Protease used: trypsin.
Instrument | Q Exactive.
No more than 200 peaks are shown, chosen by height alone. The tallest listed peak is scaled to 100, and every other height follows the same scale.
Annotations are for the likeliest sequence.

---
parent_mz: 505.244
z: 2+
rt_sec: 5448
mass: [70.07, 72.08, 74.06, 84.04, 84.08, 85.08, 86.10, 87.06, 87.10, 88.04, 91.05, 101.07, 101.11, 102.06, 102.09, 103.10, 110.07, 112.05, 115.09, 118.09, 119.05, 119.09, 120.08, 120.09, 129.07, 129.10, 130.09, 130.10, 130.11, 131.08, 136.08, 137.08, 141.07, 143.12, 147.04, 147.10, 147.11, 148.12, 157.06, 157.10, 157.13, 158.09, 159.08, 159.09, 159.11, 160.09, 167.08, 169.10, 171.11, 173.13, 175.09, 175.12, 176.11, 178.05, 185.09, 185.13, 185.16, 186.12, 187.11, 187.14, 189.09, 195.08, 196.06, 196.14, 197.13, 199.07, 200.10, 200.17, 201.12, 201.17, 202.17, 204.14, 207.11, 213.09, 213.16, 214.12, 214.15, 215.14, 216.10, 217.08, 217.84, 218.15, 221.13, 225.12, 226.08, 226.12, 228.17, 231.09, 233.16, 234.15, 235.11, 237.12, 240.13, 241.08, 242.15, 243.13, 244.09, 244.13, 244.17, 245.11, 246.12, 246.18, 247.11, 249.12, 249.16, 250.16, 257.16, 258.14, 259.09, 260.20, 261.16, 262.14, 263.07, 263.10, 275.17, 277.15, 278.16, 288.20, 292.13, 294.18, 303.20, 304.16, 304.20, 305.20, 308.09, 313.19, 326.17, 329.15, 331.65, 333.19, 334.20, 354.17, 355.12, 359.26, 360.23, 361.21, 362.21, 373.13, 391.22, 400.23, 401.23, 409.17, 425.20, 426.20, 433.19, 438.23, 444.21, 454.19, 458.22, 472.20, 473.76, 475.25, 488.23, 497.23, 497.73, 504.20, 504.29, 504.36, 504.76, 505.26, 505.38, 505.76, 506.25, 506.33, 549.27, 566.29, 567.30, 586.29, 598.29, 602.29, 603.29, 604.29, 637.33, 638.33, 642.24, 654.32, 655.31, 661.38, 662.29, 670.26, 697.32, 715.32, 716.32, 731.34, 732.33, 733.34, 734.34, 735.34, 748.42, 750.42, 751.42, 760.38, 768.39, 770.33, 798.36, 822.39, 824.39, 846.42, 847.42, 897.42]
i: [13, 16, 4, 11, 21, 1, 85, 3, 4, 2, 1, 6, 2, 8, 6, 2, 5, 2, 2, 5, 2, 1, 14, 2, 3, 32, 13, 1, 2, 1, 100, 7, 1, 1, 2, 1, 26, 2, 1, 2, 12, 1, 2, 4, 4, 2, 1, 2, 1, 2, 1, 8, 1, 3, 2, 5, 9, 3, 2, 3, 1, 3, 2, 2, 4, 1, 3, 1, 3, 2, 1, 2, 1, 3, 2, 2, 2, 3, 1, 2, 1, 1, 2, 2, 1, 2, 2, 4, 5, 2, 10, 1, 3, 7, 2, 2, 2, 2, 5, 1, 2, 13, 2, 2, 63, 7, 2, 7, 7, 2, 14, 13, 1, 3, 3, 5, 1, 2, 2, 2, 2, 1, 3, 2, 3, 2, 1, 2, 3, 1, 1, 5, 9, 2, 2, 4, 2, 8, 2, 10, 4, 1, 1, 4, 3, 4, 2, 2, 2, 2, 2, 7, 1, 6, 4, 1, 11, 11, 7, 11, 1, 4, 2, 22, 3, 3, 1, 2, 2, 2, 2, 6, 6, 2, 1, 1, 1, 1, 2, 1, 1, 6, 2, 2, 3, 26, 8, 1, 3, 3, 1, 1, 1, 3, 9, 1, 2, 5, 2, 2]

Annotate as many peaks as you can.
147.11: y1 +K
262.14: y2 +D
361.21: y3 +V
475.25: y4 +N
604.29: y5 +E
733.34: y6 +E
846.42: y7 +I
277.15: b2 +YI
129.10: y1-H2O
130.09: y1-NH3
244.13: y2-H2O
245.11: y2-NH3
458.22: y4-NH3
586.29: y5-H2O
715.32: y6-H2O
249.16: a2
186.12: internal NV-CO
214.12: internal NV
215.14: internal IE-CO
216.10: internal EN-CO
225.12: internal IE-H2O
226.08: internal EN-H2O
243.13: internal IE
244.09: internal EN
329.15: internal NVD
355.12: internal EEN-H2O
373.13: internal EEN
472.20: internal EENV
72.08: imm(V)
84.04: imm(E-H2O)
84.08: imm(K-NH3)
86.10: imm(L/I)
87.06: imm(N)
88.04: imm(D)
101.11: imm(K)
102.06: imm(E)
136.08: imm(Y)
85.08: imm(K-NH3) isotope
87.10: imm(L/I) isotope
130.11: y1-H2O isotope
137.08: imm(Y) isotope
148.12: y1 isotope
250.16: a2 isotope
278.16: b2 isotope
362.21: y3 isotope
716.32: y6-H2O isotope
847.42: y7 isotope

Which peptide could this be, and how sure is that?
YIEENVDK
Match confidence: almost certain, 99%
Likely interfering peptide: EELAQYQK [z=2] - b2 259.09, y2 275.17, y4 566.29, y5 637.33, b6 734.34, y6 750.42